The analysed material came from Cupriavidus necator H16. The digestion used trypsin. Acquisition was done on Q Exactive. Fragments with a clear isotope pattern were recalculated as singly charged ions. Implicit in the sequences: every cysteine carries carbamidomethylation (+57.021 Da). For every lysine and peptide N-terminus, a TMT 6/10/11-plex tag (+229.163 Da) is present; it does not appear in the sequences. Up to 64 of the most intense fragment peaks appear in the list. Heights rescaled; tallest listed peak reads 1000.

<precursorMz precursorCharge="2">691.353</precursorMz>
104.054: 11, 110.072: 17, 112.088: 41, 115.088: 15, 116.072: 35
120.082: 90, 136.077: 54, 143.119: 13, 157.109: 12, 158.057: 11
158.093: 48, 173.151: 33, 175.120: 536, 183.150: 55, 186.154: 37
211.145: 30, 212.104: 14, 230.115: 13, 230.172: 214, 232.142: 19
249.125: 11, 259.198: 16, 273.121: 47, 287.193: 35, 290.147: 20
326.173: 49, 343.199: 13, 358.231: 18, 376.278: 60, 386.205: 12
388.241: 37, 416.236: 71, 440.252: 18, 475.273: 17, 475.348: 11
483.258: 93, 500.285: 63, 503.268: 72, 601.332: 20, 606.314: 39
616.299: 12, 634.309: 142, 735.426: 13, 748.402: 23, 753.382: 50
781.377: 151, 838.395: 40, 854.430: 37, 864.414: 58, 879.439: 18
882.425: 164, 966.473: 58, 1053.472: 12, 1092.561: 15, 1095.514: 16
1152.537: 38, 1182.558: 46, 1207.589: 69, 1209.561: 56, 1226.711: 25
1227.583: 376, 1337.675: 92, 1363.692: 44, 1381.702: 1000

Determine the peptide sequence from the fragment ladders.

With m/z 691.353 and charge 2+, the precursor has a neutral mass of 1380.691 Da.

y series, C-terminal end first, starting from the mass of water plus a proton (19.018):
y1 175.120: +156.102 = R
y2 290.147: +115.027 = D
y4 500.285: +210.138 = maybe L/I + P; order not shown
y5 601.332: +101.047 = T
y6 748.402: +147.070 = F
y7 879.439: +131.037 = M
y8 966.473: +87.034 = S
y9 1095.514: +129.041 = E
MH+ minus the last y ion: 286.18 = G with the terminal +229.16

b series read N-terminus first; origin at a proton (1.007):
b1 287.193: +286.186 = G with the terminal +229.16
b2 416.236: +129.043 = E
b3 503.268: +87.032 = S
b4 634.309: +131.041 = M
b5 781.377: +147.068 = F
b6 882.425: +101.048 = T
b8 1092.561: +210.136 = maybe L/I + P; order not shown
b9 1207.589: +115.028 = D
Interval from the last b ion to the full peptide (MH+ less H2O): 156.10 = R

Combined: GESMFT<gap 210.136>DR. These steps give only the mass of each gap.

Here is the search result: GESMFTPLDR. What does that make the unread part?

The gap of 210.136 is PL, calculated 210.137.
Peptide mass: 1380.691 Da (calculated).

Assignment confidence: 0.99
Fragment annotation:
* 1381.702 = p
* 175.120 = y1
* 230.172 = whole tag
* 882.425 = b6
* 781.377 = b5
* 634.309 = b4
* 483.258 = y4-NH3
* 120.082 = F immonium
* 503.268 = b3
* 416.236 = b2
* 1207.589 = b9
* 500.285 = y4
* 966.473 = y8
* 864.414 = b6-H2O
* 183.150 = internal-PL-CO
* 753.382 = a5
* 326.173 = internal-PLD
* 158.093 = y1-NH3
* 273.121 = y2-NH3
* 112.088 = R-NH3 immonium
* 606.314 = a4
* 388.241 = a2
* 854.430 = a6
* 287.193 = b1
* 211.145 = internal-PL
* 748.402 = y6
* 290.147 = y2
* 601.332 = y5
* 879.439 = y7
* 475.273 = a3
* 1095.514 = y9
* 259.198 = a1
* 1092.561 = b8
* 157.109 = y1-H2O
* 386.205 = y3-NH3
* 616.299 = b4-H2O
* 104.054 = M immonium
* 249.125 = internal-FT